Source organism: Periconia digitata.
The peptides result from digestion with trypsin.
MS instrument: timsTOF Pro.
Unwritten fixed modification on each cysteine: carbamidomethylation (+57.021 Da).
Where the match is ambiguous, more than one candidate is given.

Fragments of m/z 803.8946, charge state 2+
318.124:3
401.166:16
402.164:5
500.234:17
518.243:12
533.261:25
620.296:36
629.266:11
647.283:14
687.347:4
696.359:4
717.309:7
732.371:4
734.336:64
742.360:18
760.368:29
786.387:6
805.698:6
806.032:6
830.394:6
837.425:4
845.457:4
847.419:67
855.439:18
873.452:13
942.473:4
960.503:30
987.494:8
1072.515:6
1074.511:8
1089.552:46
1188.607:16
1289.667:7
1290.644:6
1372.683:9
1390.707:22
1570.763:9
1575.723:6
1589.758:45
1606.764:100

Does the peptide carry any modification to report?
Negative.

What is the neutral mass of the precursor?
The expression (m/z − 1.00728) × 2 evaluates to 1605.775 Da.

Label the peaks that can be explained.
533.261 -> y5, 620.296 -> y6 +S, 734.336 -> y7 +N, 847.419 -> y8 +L, 960.503 -> y9 +L, 1089.552 -> y10 +E, 1188.607 -> y11 +V, 1289.667 -> y12 +T, 1390.707 -> y13 +T, 318.124 -> b3 +SET, 518.243 -> b5 +TV, 647.283 -> b6 +E, 760.368 -> b7 +L, 873.452 -> b8 +L, 987.494 -> b9 +N, 1074.511 -> b10 +S, 717.309 -> y7-17, 830.394 -> y8-17, 1072.515 -> y10-17, 1372.683 -> y13-18, 687.347 -> y13-17(2+), 401.166 -> b4-18, 500.234 -> b5-18, 629.266 -> b6-18, 742.360 -> b7-18, 855.439 -> b8-18, 732.371 -> a7, 845.457 -> a8

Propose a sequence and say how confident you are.
SETTVELLNSPSSSR [0.99]

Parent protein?
Hsp90 chaperone protein kinase-targeting subunit (PDIGIT_LOCUS14216, A0A9W4XRK5), residues 220 to 234.

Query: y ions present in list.
y5, y6, y7, y8, y9, y10, y11, y12 and y13.